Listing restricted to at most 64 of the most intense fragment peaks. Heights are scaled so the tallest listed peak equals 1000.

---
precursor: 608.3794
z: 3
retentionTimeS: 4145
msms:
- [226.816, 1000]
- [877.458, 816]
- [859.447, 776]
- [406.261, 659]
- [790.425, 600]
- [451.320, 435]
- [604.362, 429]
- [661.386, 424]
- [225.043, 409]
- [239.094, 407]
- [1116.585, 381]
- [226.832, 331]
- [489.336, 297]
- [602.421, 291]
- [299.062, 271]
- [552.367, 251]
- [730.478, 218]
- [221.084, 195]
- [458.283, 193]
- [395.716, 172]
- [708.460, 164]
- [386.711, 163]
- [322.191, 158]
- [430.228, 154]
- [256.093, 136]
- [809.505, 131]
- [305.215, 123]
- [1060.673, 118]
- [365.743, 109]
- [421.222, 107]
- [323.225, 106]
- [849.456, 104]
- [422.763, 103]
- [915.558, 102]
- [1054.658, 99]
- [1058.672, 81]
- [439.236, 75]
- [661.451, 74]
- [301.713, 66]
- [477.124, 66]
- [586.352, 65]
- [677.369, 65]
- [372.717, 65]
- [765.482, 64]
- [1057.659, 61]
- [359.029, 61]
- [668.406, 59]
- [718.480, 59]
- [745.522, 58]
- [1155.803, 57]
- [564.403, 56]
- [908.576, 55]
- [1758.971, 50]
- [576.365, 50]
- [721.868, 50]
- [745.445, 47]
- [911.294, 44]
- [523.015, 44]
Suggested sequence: (tmtpro)-ALIQNAVTGVTK(tmtpro) [secure]
Mods: a TMTpro tag on the N-terminus and a TMTpro tag on K12; Molecular formula: C69[13C]14H145N17[15N]4O23; Monoisotopic mass: 1822.1173 Da; Mass error: -0.5 ppm; Protein match: Large ribosomal subunit protein uL6 (rplF, Q6MJ27); Position in protein: 71-82; Species: Bdellovibrio bacteriovorus; Neutral mass: 1822.116 Da; Order taken from the database: A1-L2, N5-A6, G9-V10
Ion assignments:
305.215	tag ion
451.320	y1
489.336	b2
552.367	y2
602.421	b3
708.460	y4
730.478	b4
809.505	y5
908.576	y6
915.558	b6

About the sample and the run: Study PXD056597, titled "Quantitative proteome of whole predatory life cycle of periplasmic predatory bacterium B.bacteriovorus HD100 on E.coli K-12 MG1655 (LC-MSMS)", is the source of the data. This one is from Bdellovibrio bacteriovorus HD100. The digestion used trypsin. The mass spectrometer was Orbitrap Fusion Lumos.